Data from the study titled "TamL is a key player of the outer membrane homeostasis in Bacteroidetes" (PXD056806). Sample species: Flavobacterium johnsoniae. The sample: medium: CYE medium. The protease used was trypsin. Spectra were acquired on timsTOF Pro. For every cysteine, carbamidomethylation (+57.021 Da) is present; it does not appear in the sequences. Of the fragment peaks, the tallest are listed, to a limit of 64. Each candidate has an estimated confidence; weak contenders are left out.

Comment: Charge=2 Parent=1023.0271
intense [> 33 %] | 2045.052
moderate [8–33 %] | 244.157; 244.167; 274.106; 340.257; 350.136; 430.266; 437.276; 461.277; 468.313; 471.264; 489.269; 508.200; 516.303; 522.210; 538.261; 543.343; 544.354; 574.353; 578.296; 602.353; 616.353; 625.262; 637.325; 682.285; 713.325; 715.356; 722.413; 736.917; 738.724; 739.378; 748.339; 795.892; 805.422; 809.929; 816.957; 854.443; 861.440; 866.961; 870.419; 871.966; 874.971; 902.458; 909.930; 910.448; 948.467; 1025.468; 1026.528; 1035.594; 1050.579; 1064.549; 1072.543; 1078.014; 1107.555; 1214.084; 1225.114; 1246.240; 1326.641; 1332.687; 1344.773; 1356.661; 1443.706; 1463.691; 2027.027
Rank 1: LIIDFSN(+0.98)GSVYEYISVPK
How sure: probable
Modified residues: deamidation on N7 | Formula: C96H145N19O30 | Share of listed intensity explained: 37% | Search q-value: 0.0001
Ions assigned:
  2045.052 p
  1356.661 y12
  489.269 int IIDF
  602.353 b5
  437.276 b4-18
  909.930 y16^2
  948.467 b9
  795.892 y14^2
  430.266 y4
  543.343 y5
  1443.706 y13
  350.136 int DFS
  244.167 y2
  861.440 b8
  340.257 b3